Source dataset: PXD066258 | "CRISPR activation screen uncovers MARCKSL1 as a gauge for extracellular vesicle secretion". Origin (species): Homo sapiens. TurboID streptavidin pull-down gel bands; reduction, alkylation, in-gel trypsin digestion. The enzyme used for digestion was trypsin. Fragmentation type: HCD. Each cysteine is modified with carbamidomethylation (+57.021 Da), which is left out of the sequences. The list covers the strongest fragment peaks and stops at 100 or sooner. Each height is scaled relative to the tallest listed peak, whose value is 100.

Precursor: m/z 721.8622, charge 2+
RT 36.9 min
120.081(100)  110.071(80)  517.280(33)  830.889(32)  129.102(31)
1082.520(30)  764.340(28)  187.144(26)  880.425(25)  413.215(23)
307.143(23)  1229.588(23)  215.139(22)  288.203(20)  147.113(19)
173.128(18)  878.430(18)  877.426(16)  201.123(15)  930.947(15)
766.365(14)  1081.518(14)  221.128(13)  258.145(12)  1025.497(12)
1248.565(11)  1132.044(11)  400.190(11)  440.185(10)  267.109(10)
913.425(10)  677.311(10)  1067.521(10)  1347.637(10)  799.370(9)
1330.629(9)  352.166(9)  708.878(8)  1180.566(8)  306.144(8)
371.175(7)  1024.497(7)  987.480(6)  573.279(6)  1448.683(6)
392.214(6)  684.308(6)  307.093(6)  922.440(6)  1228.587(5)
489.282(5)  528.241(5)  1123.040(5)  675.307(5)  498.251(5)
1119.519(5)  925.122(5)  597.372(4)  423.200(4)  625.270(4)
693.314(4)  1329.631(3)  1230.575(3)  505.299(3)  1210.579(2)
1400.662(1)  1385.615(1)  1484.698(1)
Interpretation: ITFGFISCPICK
Probability: 99%
Other possibilities: none found
Chemical formula: C66H103N15O17S2 | Precursor error: +0.0 ppm | Share of listed intensity explained: 41% | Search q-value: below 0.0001 | Protein match: E3 ubiquitin-protein ligase MYCBP2 (MYCBP2, O75592) | Position in protein: 4468-4479 | Taxon: Homo sapiens | Measured neutral mass: 1441.710 Da | Order not shown by the fragments: P9-I10
Matched peaks:
Imm-F: 120.081
y1-H2O: 129.102
y1: 147.113
a2: 187.144
b2: 215.139
int. TFG: 306.144
y2: 307.143
int. FGF: 352.166
int. CPI: 371.175
y4: 517.280
y5: 677.311
y6: 764.340
y7: 877.426
y7 M+1: 878.430
y8: 1024.497
y9: 1081.518
y10-H2O: 1210.579
y10: 1228.587
y11: 1329.631